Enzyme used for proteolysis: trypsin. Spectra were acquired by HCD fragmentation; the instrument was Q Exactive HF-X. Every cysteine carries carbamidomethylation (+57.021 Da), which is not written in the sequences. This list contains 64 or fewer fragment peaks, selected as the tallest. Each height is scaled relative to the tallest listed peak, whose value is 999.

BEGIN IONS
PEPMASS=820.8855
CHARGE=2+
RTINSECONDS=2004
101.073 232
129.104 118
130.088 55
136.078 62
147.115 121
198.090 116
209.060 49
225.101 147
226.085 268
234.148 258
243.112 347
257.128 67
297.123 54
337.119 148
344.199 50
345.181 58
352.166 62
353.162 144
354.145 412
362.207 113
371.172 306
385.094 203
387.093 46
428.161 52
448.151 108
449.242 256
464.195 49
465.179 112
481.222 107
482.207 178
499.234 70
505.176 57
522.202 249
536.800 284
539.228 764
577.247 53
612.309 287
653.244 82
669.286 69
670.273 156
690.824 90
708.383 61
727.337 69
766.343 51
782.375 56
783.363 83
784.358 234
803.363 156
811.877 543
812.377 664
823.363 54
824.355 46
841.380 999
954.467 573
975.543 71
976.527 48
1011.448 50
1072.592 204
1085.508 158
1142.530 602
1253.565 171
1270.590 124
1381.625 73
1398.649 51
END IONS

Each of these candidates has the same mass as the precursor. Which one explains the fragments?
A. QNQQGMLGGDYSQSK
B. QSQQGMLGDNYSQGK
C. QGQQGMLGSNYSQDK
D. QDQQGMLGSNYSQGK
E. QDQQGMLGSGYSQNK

It is A, QNQQGMLGGDYSQSK. Counting the matched b and y ions gives 16 for A, 1 for B, 4 for C, 2 for D and 2 for E.

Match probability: 99%
Ion assignments:
147.115 y1
234.148 y2
362.207 y3
449.242 y4
612.309 y5
727.337 y6
784.358 y7
841.380 y8
954.467 y9
1085.508 y10
1142.530 y11
1270.590 y12
1398.649 y13
243.112 b2
371.172 b3
499.234 b4
129.104 y1-H2O
130.088 y1-NH3
344.199 y3-H2O
345.181 y3-NH3
766.343 y7-H2O
823.363 y8-H2O
824.355 y8-NH3
1253.565 y12-NH3
1381.625 y13-NH3
690.824 y13-H2O²⁺
225.101 b2-H2O
226.085 b2-NH3
353.162 b3-H2O
354.145 b3-NH3
481.222 b4-H2O
482.207 b4-NH3
539.228 b5-NH3
669.286 b6-H2O
670.273 b6-NH3
782.375 b7-H2O
783.363 b7-NH3
1011.448 b10-H2O
101.073 a1
811.877 precursor-H2O²⁺
257.128 internal QQ
136.078 imm. Y
812.377 precursor-H2O²⁺+i